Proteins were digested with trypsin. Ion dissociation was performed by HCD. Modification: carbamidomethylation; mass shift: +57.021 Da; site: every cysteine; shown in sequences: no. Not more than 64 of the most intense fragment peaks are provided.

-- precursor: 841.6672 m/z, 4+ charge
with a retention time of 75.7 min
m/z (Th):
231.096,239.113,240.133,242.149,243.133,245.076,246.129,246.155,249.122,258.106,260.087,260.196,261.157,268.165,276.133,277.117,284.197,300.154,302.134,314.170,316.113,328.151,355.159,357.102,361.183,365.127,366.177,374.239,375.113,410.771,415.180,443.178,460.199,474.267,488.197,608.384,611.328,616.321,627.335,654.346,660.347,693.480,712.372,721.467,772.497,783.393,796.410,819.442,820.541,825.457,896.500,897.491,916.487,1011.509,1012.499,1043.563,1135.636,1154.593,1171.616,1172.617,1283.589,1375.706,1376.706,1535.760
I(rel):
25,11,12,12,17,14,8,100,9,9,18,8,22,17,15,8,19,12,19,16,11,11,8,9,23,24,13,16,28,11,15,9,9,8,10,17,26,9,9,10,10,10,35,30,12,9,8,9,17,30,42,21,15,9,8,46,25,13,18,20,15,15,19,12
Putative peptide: SGDDLFVEHTLSLTEALCGFQFALTHLDAR
Match probability: 90%
Other contenders: -
Modified residues: only the fixed ones | Formula: C149H227N39O48S | Theoretical neutral mass: 3362.6241 Da | Bonds covered: 13 of 29 | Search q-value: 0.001 | Residues whose order the peaks leave open: S1-D3, F6-C18, G19-F20, A29-R30
Explained peaks: y2 (246.16); y9 (1043.56); y8 (896.50); y6 (712.37); y7 (825.46); b4 (375.11); y5 (611.33); TE internal (231.10); CGF internal (365.13); y3 (361.18); y10 isotope (1172.62); y12 isotope (1376.71); TEA internal (302.13); y10 (1171.62); b3 (260.09); EAL internal (314.17); y12 (1375.71); FQ internal (276.13); b12-H2O (1283.59); VEH internal (366.18); y10-NH3 (1154.59); LDA internal (300.15); HT internal (239.11); b5 (488.20); b4-H2O (357.10); y4 (474.27)